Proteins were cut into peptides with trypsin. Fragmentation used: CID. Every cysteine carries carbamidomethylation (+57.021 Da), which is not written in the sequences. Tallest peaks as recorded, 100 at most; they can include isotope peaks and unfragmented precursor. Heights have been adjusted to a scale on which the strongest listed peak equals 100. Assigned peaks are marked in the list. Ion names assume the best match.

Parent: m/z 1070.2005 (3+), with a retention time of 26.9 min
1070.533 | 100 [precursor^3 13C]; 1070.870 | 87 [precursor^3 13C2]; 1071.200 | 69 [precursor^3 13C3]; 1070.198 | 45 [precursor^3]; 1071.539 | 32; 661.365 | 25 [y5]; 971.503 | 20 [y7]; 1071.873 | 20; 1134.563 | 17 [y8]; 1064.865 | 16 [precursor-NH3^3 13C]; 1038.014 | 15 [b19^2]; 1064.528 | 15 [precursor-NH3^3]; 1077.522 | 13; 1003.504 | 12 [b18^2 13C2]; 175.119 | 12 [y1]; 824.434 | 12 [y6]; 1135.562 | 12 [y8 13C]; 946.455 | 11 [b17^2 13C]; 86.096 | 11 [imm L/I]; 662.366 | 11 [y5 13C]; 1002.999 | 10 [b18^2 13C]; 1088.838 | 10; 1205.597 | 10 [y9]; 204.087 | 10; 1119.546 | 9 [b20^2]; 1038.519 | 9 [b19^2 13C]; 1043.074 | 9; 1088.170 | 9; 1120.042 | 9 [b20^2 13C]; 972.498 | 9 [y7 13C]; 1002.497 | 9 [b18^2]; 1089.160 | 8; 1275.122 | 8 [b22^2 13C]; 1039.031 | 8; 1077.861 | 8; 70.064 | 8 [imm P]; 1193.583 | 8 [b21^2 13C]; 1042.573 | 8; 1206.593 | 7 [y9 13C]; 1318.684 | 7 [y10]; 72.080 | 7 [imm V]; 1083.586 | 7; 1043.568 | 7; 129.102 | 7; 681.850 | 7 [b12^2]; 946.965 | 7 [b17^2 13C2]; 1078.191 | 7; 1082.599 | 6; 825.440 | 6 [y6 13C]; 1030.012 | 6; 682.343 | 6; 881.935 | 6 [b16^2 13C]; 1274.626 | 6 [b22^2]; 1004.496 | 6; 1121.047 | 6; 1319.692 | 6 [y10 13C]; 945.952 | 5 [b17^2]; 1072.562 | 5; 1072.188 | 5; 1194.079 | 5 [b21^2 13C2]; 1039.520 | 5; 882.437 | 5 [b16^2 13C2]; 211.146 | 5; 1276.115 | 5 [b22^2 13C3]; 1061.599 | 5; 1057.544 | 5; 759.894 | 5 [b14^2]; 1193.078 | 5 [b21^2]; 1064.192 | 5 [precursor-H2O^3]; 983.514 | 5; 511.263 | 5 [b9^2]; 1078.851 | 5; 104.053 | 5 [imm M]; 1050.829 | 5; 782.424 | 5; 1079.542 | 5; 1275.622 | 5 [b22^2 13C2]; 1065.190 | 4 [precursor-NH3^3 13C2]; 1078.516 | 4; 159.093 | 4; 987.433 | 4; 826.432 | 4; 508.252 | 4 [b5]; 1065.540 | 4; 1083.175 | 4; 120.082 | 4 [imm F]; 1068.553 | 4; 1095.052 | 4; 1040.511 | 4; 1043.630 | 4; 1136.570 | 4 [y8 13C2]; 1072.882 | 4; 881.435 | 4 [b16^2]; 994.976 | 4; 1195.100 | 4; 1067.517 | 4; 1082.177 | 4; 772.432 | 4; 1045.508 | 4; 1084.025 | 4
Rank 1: EGIHAQQKEPMIGVN[Deamidated]QELAYFYPELFR
Reliability: 50%
Close rivals: EGIHAQQKEPMIGVNQ[Deamidated]ELAYFYPELFR (confidence 45%)
The doubt is over which residue is modified.
Protein: Alpha-S1-casein (CSN1S1, P02662); Location: 140-166